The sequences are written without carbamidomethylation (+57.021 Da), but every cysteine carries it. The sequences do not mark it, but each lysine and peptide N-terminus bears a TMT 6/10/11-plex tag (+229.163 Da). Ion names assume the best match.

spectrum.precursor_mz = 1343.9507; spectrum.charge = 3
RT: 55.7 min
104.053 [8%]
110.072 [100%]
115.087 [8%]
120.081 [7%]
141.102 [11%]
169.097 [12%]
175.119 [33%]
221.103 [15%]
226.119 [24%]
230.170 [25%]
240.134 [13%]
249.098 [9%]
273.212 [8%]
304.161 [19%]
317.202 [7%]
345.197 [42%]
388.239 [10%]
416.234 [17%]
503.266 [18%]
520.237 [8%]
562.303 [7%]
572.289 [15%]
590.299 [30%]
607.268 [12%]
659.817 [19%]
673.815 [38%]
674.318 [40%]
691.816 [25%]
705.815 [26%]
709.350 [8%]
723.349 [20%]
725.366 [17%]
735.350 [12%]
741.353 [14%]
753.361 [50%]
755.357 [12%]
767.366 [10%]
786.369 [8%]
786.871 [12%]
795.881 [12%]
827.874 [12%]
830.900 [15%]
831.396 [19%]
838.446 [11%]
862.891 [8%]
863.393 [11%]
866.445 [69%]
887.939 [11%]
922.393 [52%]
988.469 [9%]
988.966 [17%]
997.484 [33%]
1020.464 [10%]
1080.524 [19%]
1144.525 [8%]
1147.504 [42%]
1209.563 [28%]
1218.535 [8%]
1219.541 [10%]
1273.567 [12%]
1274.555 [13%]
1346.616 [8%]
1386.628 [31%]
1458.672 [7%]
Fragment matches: y1 175.119 | y2 304.161 | y4 520.237 | y5 607.268 | y8 922.393 | y10 1147.504 | y11 1218.535 | y13 1386.628 | b1 345.197 | b2 416.234 | b3 503.266 | b4 590.299 | b5 753.361 | b6 866.445 | b7 997.484 | b8 1144.525 | b9 1273.567 | b10²⁺ 705.815 | b11²⁺ 755.357 | b14²⁺ 862.891 | b17²⁺ 1020.464 | b4-H2O 572.289 | b5-H2O 735.350 | b8-CH4SO 1080.524 | b9-CH4SO 1209.563 | b10-CH4SO 1346.616 | a1 317.202 | a2 388.239 | a4 562.303 | a5 725.366 | a6 838.446 | internal AP-CO 141.102 | internal AP 169.097 | internal PQ 226.119 | internal APA 240.134 | Imm-M 104.053 | Imm-H 110.072 | Imm-F 120.081 | tag ion 230.170 | b14²⁺ isotope 863.393 | y11 isotope 1219.541
Ranking:
- DASSYLMM[Oxidation]EHVSGALSDLSFGEAPAAPQPSMSSEER (confidence 98%)
Formula: C167[13C]4H266N43[15N]O62S3 | Theoretical neutral mass: 4028.8281 Da | Precursor mass error: +0.5 ppm | Organism: Mus musculus | Residues the ladder does not order: S12-A14, L15-D17, L18-A23, P24-A25, P27-Q28, P29-M31, S33-E34

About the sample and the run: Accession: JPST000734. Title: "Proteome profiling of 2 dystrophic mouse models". Derived from Mus musculus. Proteome profiling of tibialis anterior muscle from wild-type C57BL/6 mice and two dystrophin-deficient Duchenne muscular dystrophy models (mdx and mdx52) at three ages, with three mice per group. Each age was analysed as one TMT10 set containing all three genotypes, then fractionated by peptide isoelectric focusing. Recorded for this sample: strain: C57BL/6 background; material: tibialis anterior muscle; health: mixed: healthy and Duchenne muscular dystrophy models; time: 16 weeks of age; multiplexed genotypes: wild type, mdx, mdx52 (3 mice each); fraction: IEF fraction 16. Cleaved with trypsin. Spectra were acquired by HCD fragmentation; the instrument was Q Exactive.